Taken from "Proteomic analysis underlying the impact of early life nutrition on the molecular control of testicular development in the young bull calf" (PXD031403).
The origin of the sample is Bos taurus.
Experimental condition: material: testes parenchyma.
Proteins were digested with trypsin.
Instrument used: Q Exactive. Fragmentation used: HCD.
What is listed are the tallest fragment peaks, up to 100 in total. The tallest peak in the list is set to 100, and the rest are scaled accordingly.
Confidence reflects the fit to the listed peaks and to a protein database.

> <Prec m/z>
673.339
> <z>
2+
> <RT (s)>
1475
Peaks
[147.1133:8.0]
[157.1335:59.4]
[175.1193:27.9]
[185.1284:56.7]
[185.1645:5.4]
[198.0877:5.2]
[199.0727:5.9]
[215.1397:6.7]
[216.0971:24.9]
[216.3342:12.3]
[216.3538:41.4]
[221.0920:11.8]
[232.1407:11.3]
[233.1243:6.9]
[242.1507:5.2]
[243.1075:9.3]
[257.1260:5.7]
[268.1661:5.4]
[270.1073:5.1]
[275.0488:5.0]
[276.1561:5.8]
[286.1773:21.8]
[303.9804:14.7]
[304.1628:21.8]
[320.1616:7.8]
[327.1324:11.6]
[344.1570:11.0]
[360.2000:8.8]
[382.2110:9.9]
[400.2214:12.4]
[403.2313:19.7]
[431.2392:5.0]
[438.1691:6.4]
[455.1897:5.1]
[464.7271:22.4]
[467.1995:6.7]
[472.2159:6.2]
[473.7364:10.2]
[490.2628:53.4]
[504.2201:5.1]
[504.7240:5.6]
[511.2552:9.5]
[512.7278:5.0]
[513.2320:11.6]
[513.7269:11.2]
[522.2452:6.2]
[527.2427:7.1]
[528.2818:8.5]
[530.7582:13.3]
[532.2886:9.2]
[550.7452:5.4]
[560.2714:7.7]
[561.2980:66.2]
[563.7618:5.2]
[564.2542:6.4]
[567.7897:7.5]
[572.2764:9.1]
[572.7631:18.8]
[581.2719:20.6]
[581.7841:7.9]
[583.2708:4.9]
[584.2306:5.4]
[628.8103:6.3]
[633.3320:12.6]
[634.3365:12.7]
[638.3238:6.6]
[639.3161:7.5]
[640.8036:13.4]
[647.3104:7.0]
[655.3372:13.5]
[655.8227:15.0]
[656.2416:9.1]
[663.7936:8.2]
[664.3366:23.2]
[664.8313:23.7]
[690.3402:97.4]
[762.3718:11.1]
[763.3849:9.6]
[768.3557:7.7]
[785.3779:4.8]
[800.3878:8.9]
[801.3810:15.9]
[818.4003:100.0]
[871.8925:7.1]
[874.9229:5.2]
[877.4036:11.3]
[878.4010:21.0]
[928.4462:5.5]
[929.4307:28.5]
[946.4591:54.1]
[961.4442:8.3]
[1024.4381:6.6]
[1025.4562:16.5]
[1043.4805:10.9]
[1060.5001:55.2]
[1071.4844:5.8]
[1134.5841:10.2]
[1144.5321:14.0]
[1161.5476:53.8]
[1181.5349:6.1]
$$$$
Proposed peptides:
- ALTNQQEASVER - 0.99
PTMs: none
Chemical formula: C54H92N18O22
Theoretical neutral mass: 1344.6634 Da
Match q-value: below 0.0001
Measured neutral mass: 1344.663 Da
Fragment matches: 818.4003 y7, 690.3402 y6, 561.2980 y5, 157.1335 a2, 185.1284 b2, 1060.5001 y9, 946.4591 y8, 1161.5476 y10, 490.2628 y4, 929.4307 y8-NH3, 175.1193 y1, 216.0971 internal-TN, 664.8313 parent-NH3++, 664.3366 parent-H2O++, 464.7271 y8-H2O++, 304.1628 y2, 286.1773 b3, 581.2719 y10++, 403.2313 y3, 572.7631 y10-NH3++, 801.3810 y7-NH3, 1144.5321 y10-NH3, 530.7582 y9++, 400.2214 b4, 344.1570 internal-TNQ, 1043.4805 y9-NH3, 473.7364 y8++, 382.2110 b4-H2O, 511.2552 b5-NH3, 243.1075 internal-NQ, 572.2764 y10-H2O++, 800.3878 y7-H2O, 528.2818 b5, 768.3557 b7-NH3, 639.3161 b6-NH3, 215.1397 internal-LT, 638.3238 b6-H2O, 628.8103 y11-H2O++, 522.2452 y9-NH3++, 472.2159 internal-TNQQ, 257.1260 internal-QQ, 928.4462 y8-H2O, 268.1661 b3-H2O, 198.0877 internal-TN-H2O, 785.3779 b7
Likely interfering peptide: YGVM[Oxidation]DETTAQGR (2+), giving 221.0920 b2, 232.1407 y2, 320.1616 b3, 360.2000 y3, 431.2392 y4, 467.1995 b4, 633.3320 y6, 762.3718 y7, 877.4036 y8, 1024.4381 y9